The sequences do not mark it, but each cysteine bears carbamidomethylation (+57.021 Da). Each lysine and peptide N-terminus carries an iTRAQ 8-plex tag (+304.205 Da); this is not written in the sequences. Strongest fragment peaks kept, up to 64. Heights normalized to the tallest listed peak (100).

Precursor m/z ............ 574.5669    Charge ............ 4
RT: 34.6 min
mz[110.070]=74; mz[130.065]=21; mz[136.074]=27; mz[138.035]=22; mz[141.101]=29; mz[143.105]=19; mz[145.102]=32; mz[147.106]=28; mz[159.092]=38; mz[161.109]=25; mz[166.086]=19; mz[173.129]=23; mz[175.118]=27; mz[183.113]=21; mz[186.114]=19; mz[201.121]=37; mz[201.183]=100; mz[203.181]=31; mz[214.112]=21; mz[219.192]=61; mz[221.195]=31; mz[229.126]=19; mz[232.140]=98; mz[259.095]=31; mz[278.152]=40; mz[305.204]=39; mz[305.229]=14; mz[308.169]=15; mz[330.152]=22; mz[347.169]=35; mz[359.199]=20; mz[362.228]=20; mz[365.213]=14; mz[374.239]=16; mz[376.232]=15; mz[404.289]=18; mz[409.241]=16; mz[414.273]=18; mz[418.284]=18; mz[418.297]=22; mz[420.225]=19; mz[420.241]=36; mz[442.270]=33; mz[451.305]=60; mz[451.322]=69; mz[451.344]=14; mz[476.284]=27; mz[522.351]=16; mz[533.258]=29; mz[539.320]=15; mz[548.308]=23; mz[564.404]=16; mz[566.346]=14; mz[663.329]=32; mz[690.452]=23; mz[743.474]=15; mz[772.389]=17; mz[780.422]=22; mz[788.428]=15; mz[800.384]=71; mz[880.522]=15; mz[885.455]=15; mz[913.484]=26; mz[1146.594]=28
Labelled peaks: y1 +K = 451.322, y2 +I = 564.404, b1 +H = 442.270, b3++ +FQ = 359.199, b4 +A = 788.428, a1 = 414.273, imm(H) = 110.070
Possible identities: {"HFQAENDILMEVIK": "probable, 90%"}
PTMs: only the fixed ones | Calculated monoisotopic mass: 2294.2554 Da | Explained intensity: 13% | Bond coverage: 5 of 13 | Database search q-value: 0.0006 | Taxon: Arachis hypogaea | Stretches of unproven order: F2-Q3, E5-V12

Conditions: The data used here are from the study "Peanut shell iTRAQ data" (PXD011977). The sample is from Arachis hypogaea. Sample conditions: run type: fraction series; material: shell; extract: high-pH reversed-phase peptide fraction; itraq channels: mixed treatment conditions. Cleavage enzyme: trypsin. The data come from TripleTOF 5600.